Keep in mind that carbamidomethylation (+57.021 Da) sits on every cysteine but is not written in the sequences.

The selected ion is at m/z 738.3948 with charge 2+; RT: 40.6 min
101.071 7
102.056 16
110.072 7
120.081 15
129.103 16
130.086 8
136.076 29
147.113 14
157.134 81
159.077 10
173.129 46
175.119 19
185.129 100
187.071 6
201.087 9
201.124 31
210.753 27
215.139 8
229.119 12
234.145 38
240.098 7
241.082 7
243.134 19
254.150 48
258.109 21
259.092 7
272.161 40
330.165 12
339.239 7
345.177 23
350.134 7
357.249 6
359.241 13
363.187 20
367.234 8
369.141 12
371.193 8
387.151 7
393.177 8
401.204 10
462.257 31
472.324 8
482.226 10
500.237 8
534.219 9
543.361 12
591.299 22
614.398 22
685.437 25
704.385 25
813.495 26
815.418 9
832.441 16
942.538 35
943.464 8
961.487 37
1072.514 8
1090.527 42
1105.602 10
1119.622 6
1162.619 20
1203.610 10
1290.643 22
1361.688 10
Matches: {"IAEGYEQAAAIAIR": "very high"}
Modified residues: none
Calculated monoisotopic mass: 1474.7780 Da
Mass error: -2.0 ppm
Bond coverage: 11 of 13
Observed mass: 1474.775 Da
Matched peaks: 101.071: imm Q, 102.056: imm E, 136.076: imm Y, 157.134: a2, 175.119: y1, 185.129: b2, 240.098: AEG-H2O internal, 258.109: AEG internal, 350.134: EGY internal, 359.241: y3, 371.193: b4, 472.324: y4, 543.361: y5, 614.398: y6, 685.437: y7, 813.495: y8, 942.538: y9, 1105.602: y10, 1162.619: y11
Likely interfering peptide: IASLEEQLEVESK, 2+, precursor 737.89. Ions: 147.113: y1, 234.145: y2, 272.161: b3, 363.187: y3, 462.257: y4, 591.299: y5, 704.385: y6, 832.441: y7, 961.487: y8, 1090.527: y9, 1203.610: y10, 1290.643: y11, 1361.688: y12

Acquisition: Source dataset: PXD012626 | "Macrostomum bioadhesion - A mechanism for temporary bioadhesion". Taxon: Macrostomum lignano. Sample details: strain: DV1; material: tail tissue; extract: deglycosylated. Protein digestion was performed with trypsin. Instrument and fragmentation method: Q Exactive, HCD.